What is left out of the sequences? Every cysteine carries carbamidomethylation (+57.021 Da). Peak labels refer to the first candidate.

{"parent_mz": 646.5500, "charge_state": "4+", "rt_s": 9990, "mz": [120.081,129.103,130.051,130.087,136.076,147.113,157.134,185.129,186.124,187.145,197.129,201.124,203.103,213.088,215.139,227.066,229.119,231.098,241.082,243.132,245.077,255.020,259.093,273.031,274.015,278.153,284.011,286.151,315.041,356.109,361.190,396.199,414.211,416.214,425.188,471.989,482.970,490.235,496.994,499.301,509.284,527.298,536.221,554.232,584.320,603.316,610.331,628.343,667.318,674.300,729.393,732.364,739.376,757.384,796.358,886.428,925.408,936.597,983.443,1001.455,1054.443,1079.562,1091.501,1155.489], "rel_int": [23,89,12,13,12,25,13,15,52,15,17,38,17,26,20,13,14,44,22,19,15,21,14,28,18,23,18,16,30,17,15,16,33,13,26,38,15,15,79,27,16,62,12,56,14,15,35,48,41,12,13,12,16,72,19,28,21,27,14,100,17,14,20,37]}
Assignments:
- 147.113: y1 +K
- 278.153: y2 +M
- 425.188: y3 +M(ox)
- 554.232: y4 +E
- 667.318: y5 +I
- 796.358: y6 +E
- 925.408: y7 +E
- 1054.443: y8 +E
- 1155.489: y9 +T
- 286.151: b2 +ER
- 414.211: b3 +Q
- 527.298: b4 +I
- 628.343: b5 +T
- 757.384: b6 +E
- 886.428: b7 +E
- 1001.455: b8 +D
- 129.103: y1-H2O
- 130.087: y1-NH3
- 361.190: y3-CH4SO
- 490.235: y4-CH4SO
- 536.221: y4-H2O
- 603.316: y5-CH4SO
- 732.364: y6-CH4SO
- 1091.501: y9-CH4SO
- 396.199: b3-H2O
- 509.284: b4-H2O
- 610.331: b5-H2O
- 739.376: b6-H2O
- 983.443: b8-H2O
- 499.301: a4
- 729.393: a6
- 186.124: internal-GK
- 187.145: internal-IT-CO
- 197.129: internal-IT-H2O
- 201.124: internal-DL-CO
- 203.103: internal-TE-CO
- 213.088: internal-TE-H2O
- 215.139: internal-IT
- 227.066: internal-ED-H2O
- 229.119: internal-DL
- 231.098: internal-TE
- 241.082: internal-EE-H2O
- 243.132: internal-LE
- 245.077: internal-ED
- 259.093: internal-EE
- 416.214: internal-EGKT
Proposed sequence: ERQITEEDLEGKTEEEIEM(ox)MK [0.85] or ERQITEEDLEGKTEEEIEMM(ox)K [0.15]
Error: -0.7 ppm
Explained intensity: 76%
Backbone bonds with an ion: 16 of 20
From protein: U4/U6.U5 small nuclear ribonucleoprotein 27 kDa protein (SNRNP27, Q8WVK2)
Position in protein: 85-105
Stretches of unproven order: E1-R2, L9-K12

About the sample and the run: The sample comes from Homo sapiens. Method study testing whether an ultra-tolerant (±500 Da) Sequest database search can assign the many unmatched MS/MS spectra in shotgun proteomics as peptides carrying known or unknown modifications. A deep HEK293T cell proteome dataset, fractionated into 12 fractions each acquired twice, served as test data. Recorded for this sample: strain: HEK293T; material: cells; method: Q Exactive, data-dependent MS/MS. Digestion was done with trypsin. Note that fragmentation was by HCD.